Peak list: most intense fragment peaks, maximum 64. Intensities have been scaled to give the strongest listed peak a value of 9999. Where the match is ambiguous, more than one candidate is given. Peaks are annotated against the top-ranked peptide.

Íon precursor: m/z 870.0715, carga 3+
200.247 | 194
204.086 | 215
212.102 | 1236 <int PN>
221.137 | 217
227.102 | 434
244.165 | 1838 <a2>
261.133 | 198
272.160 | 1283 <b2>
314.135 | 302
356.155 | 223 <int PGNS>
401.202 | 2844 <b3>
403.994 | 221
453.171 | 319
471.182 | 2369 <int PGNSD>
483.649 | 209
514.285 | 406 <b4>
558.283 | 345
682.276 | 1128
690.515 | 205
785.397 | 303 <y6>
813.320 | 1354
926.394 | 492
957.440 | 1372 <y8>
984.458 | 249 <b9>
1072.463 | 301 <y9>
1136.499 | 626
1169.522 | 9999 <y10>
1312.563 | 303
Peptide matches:
- [Carbamidomethyl]-TLEIPGNSDPNMIPDGDFNSYVR: 35%

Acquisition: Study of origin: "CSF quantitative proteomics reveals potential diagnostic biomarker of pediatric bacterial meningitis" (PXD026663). Organism(s): Homo sapiens. Conditions of this sample: material: cerebrospinal fluid. Proteins were digested with trypsin. Run on Q Exactive. Fragment peaks have been charge-reduced to 1+ wherever their charge could be determined.